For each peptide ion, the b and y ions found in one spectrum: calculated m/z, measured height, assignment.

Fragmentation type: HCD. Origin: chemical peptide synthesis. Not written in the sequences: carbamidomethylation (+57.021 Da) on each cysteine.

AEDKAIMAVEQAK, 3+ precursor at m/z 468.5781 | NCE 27
147.113	0.06 <y1>
201.087	0.14 <b2>
218.150	0.08 <y2>
287.663	0.10 <y5++>
314.669	0.02 <b6++>
316.114	0.02 <b3>
323.182	0.03 <y6++>
346.208	0.12 <y3>
380.189	0.05 <b7++>
388.702	0.06 <y7++>
415.707	0.03 <b8++>
444.209	0.10 <b4>
475.251	0.63 <y4>
515.246	0.25 <b5>
544.810	0.04 <y10++>
574.320	0.71 <y5>
602.324	0.18 <y11++>
628.330	0.69 <b6>
645.357	1.00 <y6>
666.845	0.07 <y12++>
759.371	0.22 <b7>
776.397	0.26 <y7>
830.408	0.20 <b8>
889.481	0.05 <y8>
929.476	0.01 <b9>
960.518	0.06 <y9>

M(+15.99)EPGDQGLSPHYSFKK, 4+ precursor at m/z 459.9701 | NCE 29
147.113	0.51 <y1>
275.208	0.09 <y2>
277.085	0.38 <b2>
331.843	0.06 <y8+++>
374.138	0.08 <b3>
405.219	0.82 <y6++>
431.159	0.29 <b4>
453.745	1.00 <y7++>
497.261	0.91 <y8++>
509.308	0.08 <y4>
520.932	0.06 <y14+++>
546.186	0.28 <b5>
553.803	0.20 <y9++>
582.314	0.82 <y10++>
672.372	0.25 <y5>
731.266	0.10 <b7>
809.430	0.15 <y6>
906.483	0.20 <y7>
993.515	0.07 <y8>

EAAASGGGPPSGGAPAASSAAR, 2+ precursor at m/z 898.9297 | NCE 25
175.119	0.07 <y1>
201.087	0.03 <b2>
246.156	0.09 <y2>
272.124	0.10 <b3>
317.193	0.04 <y3>
343.161	0.07 <b4>
404.225	0.09 <y4>
430.193	0.07 <b5>
487.215	0.02 <b6>
491.257	0.17 <y5>
544.236	0.07 <b7>
562.294	0.13 <y6>
598.805	1.00 <y14++>
601.258	0.23 <b8>
627.315	0.13 <y15++>
633.331	0.02 <y7>
655.826	0.08 <y16++>
684.337	0.18 <y17++>
698.310	0.03 <b9>
727.853	0.28 <y18++>
730.384	0.64 <y8>
763.371	0.27 <y19++>
798.890	0.22 <y20++>
801.421	0.08 <y9>
834.408	0.02 <y21++>
858.443	0.12 <y10>
882.395	0.07 <b11>
915.464	0.26 <y11>
939.417	0.04 <b12>
996.438	0.02 <b13>
1002.496	0.09 <y12>
1067.475	0.15 <b14>
1099.549	0.26 <y13>
1196.602	0.67 <y14>
1235.565	0.03 <b16>
1253.623	0.18 <y15>
1306.602	0.04 <b17>
1310.645	0.16 <y16>
1367.666	0.25 <y17>
1454.698	0.17 <y18>

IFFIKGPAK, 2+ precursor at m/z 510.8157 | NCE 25
147.113	0.06 <y1>
218.150	0.01 <y2>
261.160	0.44 <b2>
315.203	0.02 <y3>
372.224	0.16 <y4>
380.739	0.35 <y7++>
408.228	0.16 <b3>
454.274	0.48 <y8++>
500.319	0.15 <y5>
521.312	0.03 <b4>
613.403	0.21 <y6>
649.407	0.01 <b5>
706.429	0.01 <b6>
760.472	1.00 <y7>
803.481	0.01 <b7>
874.519	0.04 <b8>
907.540	0.21 <y8>

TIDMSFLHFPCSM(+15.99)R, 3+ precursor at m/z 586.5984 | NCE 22
175.119	0.01 <y1>
215.139	0.13 <b2>
330.166	0.03 <b3>
407.173	0.01 <y6++>
475.702	0.01 <y7++>
532.244	0.01 <y8++>
605.778	0.02 <y9++>
649.294	0.07 <y10++>
666.270	0.02 <y5>
714.815	0.07 <y11++>
772.328	1.00 <y12++>
813.338	0.01 <y6>
828.870	0.02 <y13++>
950.397	0.01 <y7>

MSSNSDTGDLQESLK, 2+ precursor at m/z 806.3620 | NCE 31
147.113	0.32 <y1>
219.080	0.28 <b2>
260.197	0.14 <y2>
306.112	0.09 <b3>
347.229	0.39 <y3>
420.155	0.09 <b4>
476.271	0.37 <y4>
507.187	0.08 <b5>
604.330	0.31 <y5>
622.214	0.05 <b6>
653.810	0.03 <y12++>
717.414	0.48 <y6>
832.441	0.28 <y7>
889.463	1.00 <y8>
895.310	0.07 <b9>
990.510	0.97 <y9>
1105.537	0.74 <y10>
1192.569	0.78 <y11>
1306.612	0.25 <y12>
1393.644	0.21 <y13>
1480.676	0.13 <y14>